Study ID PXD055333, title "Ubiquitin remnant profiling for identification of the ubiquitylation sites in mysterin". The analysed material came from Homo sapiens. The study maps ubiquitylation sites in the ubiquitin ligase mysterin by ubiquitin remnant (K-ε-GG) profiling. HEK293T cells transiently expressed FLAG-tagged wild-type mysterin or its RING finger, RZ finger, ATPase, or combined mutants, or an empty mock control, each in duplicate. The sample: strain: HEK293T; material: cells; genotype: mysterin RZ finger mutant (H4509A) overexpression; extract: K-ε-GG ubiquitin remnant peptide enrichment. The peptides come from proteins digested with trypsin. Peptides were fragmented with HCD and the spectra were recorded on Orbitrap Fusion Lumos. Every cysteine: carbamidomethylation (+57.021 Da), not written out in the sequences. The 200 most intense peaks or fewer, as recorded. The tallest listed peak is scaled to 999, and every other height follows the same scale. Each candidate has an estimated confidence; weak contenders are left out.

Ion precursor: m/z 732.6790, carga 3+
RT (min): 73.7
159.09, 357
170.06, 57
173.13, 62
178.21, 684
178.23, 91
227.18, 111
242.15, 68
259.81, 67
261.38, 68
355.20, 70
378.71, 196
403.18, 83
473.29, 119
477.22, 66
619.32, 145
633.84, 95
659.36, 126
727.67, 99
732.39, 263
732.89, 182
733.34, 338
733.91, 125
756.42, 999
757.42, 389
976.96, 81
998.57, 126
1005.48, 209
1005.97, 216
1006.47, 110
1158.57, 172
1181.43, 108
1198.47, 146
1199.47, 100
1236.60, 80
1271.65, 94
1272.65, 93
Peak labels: y4 473.29, y5 659.36, y6 756.42, y6++ 378.71, y7 998.57, y8 1158.57, y9 1271.65, y14++ 976.96, y15++ 1005.48, b9 1198.47, b9-NH3 1181.43, int. CK(+114.04) 403.18, W immonium 159.09, y6 13C 757.42, y15++ 13C 1005.97, y15++ 13C2 1006.47, b9 13C 1199.47, y9 13C 1272.65
Sequences that fit: {"WGEDNHWICK(+114.04)PWNLAR": "99%"}
Calculated monoisotopic mass: 2195.0119 Da; Intensity explained: 58%; Protein: Tubulin--tyrosine ligase-like protein 12 (TTLL12, Q14166); Residues: 410-425; Stretches of unproven order: E3-W7, N13-R16